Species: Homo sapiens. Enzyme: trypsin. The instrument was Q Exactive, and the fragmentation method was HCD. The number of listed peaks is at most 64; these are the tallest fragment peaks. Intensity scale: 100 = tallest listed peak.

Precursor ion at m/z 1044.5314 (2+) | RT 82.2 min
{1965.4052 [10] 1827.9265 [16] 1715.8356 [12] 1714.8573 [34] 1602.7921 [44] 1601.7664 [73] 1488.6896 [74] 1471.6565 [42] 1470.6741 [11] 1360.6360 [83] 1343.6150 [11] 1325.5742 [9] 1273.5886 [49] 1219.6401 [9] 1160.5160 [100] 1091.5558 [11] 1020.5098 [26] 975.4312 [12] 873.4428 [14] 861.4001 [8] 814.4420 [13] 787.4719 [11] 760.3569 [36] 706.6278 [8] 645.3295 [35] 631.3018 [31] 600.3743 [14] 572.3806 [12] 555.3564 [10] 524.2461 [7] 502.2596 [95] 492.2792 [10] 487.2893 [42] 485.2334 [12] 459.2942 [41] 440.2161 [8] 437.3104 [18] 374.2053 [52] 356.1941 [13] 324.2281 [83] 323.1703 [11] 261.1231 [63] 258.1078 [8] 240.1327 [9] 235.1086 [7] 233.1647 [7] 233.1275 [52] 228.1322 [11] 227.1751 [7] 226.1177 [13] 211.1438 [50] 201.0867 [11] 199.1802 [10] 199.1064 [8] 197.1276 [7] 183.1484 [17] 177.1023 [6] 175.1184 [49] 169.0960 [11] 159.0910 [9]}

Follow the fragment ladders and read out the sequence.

Neutral mass 2087.048 Da (precursor m/z 1044.5314, 2+).

For the y series, read from the C-terminus and start from water plus a proton (19.018):
y1 175.1184: +156.1006 = R
y? 502.2596: +327.1412 = a gap that this step does not resolve
y? 631.3018: +129.0422 = E
y? 760.3569: +129.0551 = E
y? 861.4001: +101.0432 = T
y? 975.4312: +114.0311 = N
y? 1160.5160: +185.0848 = a gap (could be A + N, or G + Q, in either order)
y? 1273.5886: +113.0726 = L/I
y? 1360.6360: +87.0474 = S
y? 1488.6896: +128.0536 = Q
y? 1601.7664: +113.0768 = L/I
y? 1714.8573: +113.0909 = L/I
y? 1827.9265: +113.0692 = L/I
Intact peptide (MH+) less the final y ion: 260.13 = a gap (could be L/I + M(+15.99), or P + Y, in either order)

The b series is read from the N-terminus and starts from a proton (1.007):
b2 261.1231: +260.1158 = a gap (could be L/I + M(+15.99), or P + Y, in either order)
b3 374.2053: +113.0822 = L/I
b4 487.2893: +113.0840 = L/I
b5 600.3743: +113.0850 = L/I

What the steps support is [gap 260.1158]LLLQSL[gap 185.0848]NTEE[gap 327.1412]R; they leave the rest open. L is written for L/I.

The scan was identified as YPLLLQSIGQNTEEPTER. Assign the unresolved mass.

Gap 260.1158 -> YP (260.116)
Gap 185.0848 -> GQ (185.080)
Gap 327.1412 -> PTE (327.143)
Whole peptide: calculated 2087.053 Da, measured 2087.048.

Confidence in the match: 0.99
Annotated peaks:
175.1184	y1
183.1484	int. PL-CO
199.1064	int. PT
199.1802	int. LL-CO
211.1438	int. PL
227.1751	int. LL
233.1275	a2
261.1231	b2
324.2281	int. PLL
356.1941	b3-H2O
374.2053	b3
437.3104	int. PLLL
459.2942	a4
485.2334	y4-NH3
487.2893	b4
502.2596	y4
572.3806	a5
600.3743	b5
631.3018	y5
760.3569	y6
861.4001	y7
975.4312	y8
1160.5160	y10
1273.5886	y11
1343.6150	y12-NH3
1360.6360	y12
1470.6741	y13-H2O
1471.6565	y13-NH3
1488.6896	y13
1601.7664	y14
1714.8573	y15
1827.9265	y16